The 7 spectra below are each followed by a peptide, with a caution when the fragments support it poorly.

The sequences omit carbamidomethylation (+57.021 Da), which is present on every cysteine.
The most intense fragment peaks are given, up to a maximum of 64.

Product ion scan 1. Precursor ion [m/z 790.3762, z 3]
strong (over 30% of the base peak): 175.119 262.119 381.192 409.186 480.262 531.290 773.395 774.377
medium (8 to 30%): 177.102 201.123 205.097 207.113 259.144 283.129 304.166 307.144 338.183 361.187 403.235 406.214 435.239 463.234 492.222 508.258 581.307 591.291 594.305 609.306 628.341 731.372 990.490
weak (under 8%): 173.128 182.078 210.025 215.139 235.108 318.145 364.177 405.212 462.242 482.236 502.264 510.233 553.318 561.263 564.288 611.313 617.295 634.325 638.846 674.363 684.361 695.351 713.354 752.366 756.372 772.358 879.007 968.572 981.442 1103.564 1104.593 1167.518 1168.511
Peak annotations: 175.119 = y1; 338.183 = y2; 594.305 = y5; 695.351 = y6; 752.366 = y7; 981.442 = y9; 1167.518 = y10; 235.108 = b2; 773.395 = y14-H2O^2+; 207.113 = a2; 1168.511 = y10 isotope
Top hit: SFESPEEVVVVWDNGTAANYR (prob. 90%)
Mods: none
Elemental formula: C105H153N27O36
Matched intensity: 25%
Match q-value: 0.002
Protein: E3 ubiquitin-protein ligase MIB1 (MIB1, Q86YT6)

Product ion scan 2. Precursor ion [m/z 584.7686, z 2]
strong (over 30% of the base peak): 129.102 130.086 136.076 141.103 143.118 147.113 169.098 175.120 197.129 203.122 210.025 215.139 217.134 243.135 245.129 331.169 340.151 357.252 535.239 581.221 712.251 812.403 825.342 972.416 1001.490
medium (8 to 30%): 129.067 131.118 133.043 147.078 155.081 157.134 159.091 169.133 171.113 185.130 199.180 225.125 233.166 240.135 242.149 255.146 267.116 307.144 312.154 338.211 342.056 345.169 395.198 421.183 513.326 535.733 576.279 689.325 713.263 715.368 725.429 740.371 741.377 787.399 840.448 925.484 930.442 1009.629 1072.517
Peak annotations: 147.113 = y1; 421.183 = y4; 581.221 = y5; 712.251 = y6; 825.342 = y7; 972.416 = y8; 535.239 = y9^2+; 197.129 = b2; 129.102 = y1-H2O; 130.086 = y1-NH3; 169.133 = a2; 133.043 = Imm-C(cam)
Top hit: VPFIMCCGGK (prob. 99%)
Mods: only the fixed ones
Elemental formula: C50H81N13O13S3
Matched intensity: 31%
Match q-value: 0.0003
Protein: E3 ubiquitin-protein ligase MIB1 (MIB1, Q86YT6)

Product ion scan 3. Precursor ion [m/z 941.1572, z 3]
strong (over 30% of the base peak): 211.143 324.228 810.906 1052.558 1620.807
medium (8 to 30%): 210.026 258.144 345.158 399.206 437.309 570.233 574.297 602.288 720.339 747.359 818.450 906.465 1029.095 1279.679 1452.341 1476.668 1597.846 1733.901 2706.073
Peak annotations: 818.450 = y7; 1052.558 = y9; 1279.679 = y12; 1620.807 = y15; 810.906 = y15^2+; 1733.901 = y16; 258.144 = b3; 602.288 = b6; 747.359 = b7-H2O; 574.297 = a6; 211.143 = int. PI; 324.228 = int. PII; 345.158 = int. TGW; 437.309 = int. PIIL
Top hit: SGITGWYPIILPEDGGLPHGLELMQK (prob. 90%)
Mods: none
Elemental formula: C130H201N31O37S
Matched intensity: 79%
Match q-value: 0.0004
Protein: C2 domain-containing protein 3 (C2CD3, Q4AC94)

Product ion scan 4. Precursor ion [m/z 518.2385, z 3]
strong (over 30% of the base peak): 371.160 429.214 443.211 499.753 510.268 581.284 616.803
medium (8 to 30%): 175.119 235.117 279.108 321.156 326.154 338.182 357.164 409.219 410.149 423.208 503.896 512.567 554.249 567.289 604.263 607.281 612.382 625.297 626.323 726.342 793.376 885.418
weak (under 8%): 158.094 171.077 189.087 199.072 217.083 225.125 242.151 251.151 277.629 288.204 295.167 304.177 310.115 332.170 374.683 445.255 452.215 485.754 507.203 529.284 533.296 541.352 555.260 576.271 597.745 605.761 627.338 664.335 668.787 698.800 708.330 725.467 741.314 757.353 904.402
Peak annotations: none made
Top hit: no reliable match

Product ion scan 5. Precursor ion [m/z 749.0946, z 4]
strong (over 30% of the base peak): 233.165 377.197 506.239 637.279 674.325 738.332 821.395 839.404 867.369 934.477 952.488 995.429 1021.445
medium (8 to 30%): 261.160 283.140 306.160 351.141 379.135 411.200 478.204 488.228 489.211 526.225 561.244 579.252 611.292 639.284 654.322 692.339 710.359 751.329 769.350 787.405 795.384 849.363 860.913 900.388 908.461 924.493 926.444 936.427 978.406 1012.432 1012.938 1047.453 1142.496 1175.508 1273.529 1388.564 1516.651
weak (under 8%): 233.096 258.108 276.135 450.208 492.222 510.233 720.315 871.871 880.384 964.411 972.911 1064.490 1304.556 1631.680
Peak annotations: none made
Top hit: no peptide assigned

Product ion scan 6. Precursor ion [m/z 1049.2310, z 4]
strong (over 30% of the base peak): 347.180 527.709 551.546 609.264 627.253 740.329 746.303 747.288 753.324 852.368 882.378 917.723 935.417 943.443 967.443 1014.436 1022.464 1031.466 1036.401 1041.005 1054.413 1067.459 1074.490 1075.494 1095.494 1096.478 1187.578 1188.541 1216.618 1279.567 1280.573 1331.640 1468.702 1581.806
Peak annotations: none made
Top hit: no peptide assigned

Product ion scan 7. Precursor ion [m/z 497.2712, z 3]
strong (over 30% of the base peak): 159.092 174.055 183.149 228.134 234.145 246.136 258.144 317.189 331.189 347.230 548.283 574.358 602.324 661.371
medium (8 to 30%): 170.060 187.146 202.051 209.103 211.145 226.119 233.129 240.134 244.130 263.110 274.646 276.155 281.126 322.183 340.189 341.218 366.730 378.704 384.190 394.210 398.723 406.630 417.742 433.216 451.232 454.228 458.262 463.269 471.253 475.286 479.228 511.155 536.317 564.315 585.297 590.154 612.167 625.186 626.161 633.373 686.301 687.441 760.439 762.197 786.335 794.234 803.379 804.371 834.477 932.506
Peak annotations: none made
Top hit: no reliable match

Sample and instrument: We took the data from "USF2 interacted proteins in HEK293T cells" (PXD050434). Sampled organism(s): Homo sapiens. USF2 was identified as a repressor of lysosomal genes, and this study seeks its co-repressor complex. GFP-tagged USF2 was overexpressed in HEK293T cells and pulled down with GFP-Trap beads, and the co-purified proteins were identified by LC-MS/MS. Recorded for this sample: strain: HEK293T; material: cells; genotype: overexpression of GFP-USF2; treatment: GFP-Trap pull-down (bait GFP-USF2); extract: GFP-Trap eluate. Digest: trypsin. Data were collected with HCD fragmentation on Orbitrap Exploris 240.